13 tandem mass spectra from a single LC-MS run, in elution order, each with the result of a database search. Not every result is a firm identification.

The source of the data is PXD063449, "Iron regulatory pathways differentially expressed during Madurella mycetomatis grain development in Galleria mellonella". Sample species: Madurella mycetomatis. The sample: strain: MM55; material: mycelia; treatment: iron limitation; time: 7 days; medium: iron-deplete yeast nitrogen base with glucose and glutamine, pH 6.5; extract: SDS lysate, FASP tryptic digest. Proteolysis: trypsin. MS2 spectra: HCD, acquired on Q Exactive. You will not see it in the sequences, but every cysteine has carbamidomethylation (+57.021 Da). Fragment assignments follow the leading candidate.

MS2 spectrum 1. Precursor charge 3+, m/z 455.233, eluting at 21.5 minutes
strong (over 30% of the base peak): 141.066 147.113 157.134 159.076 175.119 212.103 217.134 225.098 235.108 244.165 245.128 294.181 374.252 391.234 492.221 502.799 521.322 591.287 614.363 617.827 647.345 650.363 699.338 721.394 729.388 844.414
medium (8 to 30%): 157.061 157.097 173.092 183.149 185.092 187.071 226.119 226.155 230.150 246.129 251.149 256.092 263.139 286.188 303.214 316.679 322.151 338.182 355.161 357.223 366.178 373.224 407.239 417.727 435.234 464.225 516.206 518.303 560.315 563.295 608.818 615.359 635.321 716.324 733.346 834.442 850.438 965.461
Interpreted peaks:
147.113 → y1 +K
294.181 → y2 +F
391.234 → y3 +P
502.799 → y8 2+
560.315 → y9 2+ +D
617.827 → y10 2+ +D
373.224 → y3-H2O
608.818 → y10-H2O 2+
Best hit: (+42.01)-SDDERVTKPFK 0.90
Modifications: acetylation on the N-terminus; Formula: C59H94N16O21; Calculated monoisotopic mass: 1362.6779 Da; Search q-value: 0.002; Organism: Madurella mycetomatis
Probable second peptide in the scan: SALPSHLKPSNNGDEAEFAKR [z=5] - b2 159.076, y1 175.119, y2 303.214, y3 374.252, y4 521.322, y5 650.363, y7 850.438

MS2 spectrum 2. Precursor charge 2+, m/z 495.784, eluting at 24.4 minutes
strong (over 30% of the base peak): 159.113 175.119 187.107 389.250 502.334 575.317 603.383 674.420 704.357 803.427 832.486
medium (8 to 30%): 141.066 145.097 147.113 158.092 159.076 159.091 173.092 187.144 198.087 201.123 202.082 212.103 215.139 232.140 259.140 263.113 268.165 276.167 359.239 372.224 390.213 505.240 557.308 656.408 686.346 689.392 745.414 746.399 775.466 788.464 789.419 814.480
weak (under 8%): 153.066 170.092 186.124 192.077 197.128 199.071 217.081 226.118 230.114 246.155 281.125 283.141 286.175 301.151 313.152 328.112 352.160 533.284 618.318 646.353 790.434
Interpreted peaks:
175.119 → y1 +R
246.155 → y2 +A
359.239 → y3 +L
689.392 → y7
790.434 → y8 +T
201.123 → b2 +SL
745.414 → b8
158.092 → y1-NH3
Best hit: SLTAASTLAR 0.35
Probable second peptide in the scan: SVVESELAR [z=2] - b2 187.107, b3 286.175, y5 575.317, y6 704.357, y7 803.427

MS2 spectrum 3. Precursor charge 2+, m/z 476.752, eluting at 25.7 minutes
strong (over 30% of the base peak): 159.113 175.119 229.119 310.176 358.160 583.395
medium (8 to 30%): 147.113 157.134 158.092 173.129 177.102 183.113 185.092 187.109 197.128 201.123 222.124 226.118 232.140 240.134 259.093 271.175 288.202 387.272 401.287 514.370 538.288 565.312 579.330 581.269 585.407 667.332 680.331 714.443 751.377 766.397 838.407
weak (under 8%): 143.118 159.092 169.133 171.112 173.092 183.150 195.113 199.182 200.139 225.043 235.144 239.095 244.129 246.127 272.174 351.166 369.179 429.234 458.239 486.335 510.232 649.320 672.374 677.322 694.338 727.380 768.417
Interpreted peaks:
147.113 → y1 +K
310.176 → y2 +Y
538.288 → y4 +EV
667.332 → y5 +E
766.397 → y6 +V
187.109 → b2 +SV
649.320 → y5-H2O
159.113 → a2
358.160 → int(VEE)
Best hit: SVVEEVYK 0.85
Modifications: none; Formula: C43H69N9O15; Calculated monoisotopic mass: 951.4913 Da; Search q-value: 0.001; Organism: Madurella mycetomatis

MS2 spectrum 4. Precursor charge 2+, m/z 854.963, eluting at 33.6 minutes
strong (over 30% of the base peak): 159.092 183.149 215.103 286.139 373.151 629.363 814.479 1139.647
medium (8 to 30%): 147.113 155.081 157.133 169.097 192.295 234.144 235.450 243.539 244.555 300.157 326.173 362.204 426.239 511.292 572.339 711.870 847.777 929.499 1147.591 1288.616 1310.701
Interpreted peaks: -
Best hit: no confident match

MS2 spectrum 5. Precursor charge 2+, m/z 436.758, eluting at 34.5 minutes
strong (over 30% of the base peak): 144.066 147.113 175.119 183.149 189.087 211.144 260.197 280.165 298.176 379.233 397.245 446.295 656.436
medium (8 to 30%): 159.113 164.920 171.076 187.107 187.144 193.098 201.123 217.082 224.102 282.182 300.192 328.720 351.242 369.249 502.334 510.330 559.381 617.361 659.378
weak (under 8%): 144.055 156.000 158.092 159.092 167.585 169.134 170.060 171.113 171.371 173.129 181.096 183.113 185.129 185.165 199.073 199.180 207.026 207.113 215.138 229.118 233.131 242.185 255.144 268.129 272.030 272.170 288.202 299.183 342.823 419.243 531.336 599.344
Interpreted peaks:
147.113 → y1 +K
260.197 → y2 +I
446.295 → y4 +SV
559.381 → y5 +I
656.436 → y6 +P
328.720 → y6 2+
217.082 → b2 +DT
242.185 → y2-H2O
215.138 → y4-NH3 2+
199.073 → b2-H2O
189.087 → a2
280.165 → int(PIS-H2O)
282.182 → int(ISV-H2O)
298.176 → int(PIS)
300.192 → int(ISV)
397.245 → int(PISV)
510.330 → int(PISVI)
Best hit: DTPISVIK 0.80

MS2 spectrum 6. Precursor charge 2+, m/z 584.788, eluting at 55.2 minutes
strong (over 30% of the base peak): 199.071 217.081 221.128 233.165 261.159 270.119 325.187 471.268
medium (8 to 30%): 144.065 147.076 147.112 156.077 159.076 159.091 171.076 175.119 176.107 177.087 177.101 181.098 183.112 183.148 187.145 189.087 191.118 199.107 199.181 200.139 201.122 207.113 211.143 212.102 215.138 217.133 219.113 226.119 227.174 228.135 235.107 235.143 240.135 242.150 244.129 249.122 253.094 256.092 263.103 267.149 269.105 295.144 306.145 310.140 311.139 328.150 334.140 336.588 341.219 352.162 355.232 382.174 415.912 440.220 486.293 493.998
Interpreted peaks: -
Best hit: unassigned

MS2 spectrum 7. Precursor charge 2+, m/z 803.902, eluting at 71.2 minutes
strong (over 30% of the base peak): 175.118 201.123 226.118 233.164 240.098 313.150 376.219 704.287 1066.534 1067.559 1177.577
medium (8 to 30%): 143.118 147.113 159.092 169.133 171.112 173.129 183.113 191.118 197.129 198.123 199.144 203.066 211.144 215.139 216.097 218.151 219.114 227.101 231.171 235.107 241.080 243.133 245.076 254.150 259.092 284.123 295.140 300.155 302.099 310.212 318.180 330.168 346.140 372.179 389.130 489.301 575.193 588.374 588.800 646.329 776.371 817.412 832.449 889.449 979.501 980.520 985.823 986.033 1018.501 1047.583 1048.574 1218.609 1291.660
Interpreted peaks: -
Best hit: unknown

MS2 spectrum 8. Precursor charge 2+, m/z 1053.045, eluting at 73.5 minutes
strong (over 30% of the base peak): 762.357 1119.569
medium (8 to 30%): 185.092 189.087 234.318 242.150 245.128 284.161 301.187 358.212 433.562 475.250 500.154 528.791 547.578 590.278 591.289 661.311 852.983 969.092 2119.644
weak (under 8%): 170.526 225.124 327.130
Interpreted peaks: -
Best hit: no reliable match

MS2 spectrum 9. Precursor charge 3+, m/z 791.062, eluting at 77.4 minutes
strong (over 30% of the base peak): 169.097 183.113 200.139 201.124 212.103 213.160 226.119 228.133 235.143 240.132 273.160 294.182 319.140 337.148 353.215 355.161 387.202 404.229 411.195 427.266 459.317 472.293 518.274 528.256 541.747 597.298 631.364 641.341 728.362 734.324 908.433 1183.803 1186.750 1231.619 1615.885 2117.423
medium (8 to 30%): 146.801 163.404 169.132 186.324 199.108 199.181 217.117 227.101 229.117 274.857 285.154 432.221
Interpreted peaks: -
Best hit: no peptide assigned

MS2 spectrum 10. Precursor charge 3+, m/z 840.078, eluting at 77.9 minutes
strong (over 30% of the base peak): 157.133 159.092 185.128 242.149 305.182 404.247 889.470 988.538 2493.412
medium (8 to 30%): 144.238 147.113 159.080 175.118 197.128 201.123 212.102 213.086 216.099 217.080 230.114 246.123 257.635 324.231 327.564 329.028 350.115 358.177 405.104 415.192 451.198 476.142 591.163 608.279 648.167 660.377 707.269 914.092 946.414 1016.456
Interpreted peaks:
147.113 → y1 +K
305.182 → y3 +SA
404.247 → y4 +V
660.377 → y7 +NAA
889.470 → y9 +TQ
988.538 → y10 +V
185.128 → b2 +AI
201.123 → y2-NH3
157.133 → a2
212.102 → int(TQ-H2O)
216.099 → int(TN)
230.114 → int(TQ)
242.149 → int(IQ)
405.104 → int(DCE)
415.192 → int(TQNA)
476.142 → int(CEDA)
159.092 → immonium W
Best hit: AIIQDCEDALTNWVTQNAAVSAK 0.90
Modifications: only the fixed ones; Formula: C107H172N30O38S; Calculated monoisotopic mass: 2517.2170 Da; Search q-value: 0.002; Organism: Madurella mycetomatis

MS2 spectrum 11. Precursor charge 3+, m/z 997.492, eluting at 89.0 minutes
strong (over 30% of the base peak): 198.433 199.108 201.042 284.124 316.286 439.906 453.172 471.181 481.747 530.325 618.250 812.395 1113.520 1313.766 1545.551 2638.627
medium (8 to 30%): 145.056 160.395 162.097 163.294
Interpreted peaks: -
Best hit: unassigned

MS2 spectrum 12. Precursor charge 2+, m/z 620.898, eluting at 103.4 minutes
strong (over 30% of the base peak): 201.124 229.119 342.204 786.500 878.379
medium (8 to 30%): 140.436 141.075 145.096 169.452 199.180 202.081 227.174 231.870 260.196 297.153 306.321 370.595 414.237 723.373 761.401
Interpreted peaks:
260.196 → y2 +LK
786.500 → y7
229.119 → b2 +DL
342.204 → b3 +I
201.124 → a2
199.180 → int(LI-CO)
202.081 → int(NS)
227.174 → int(LI)
414.237 → int(LNSV)
Best hit: DLILLLNSVLK 0.75

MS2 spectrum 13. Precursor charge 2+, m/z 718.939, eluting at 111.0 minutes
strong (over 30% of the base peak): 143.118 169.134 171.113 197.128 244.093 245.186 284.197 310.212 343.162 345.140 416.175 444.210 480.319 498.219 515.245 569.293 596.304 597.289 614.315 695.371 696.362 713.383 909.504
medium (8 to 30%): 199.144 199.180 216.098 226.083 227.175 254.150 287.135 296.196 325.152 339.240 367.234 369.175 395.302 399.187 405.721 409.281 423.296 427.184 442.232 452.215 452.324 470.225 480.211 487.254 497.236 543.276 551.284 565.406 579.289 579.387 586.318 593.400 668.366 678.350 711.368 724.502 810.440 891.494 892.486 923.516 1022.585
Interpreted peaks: -
Best hit: no peptide assigned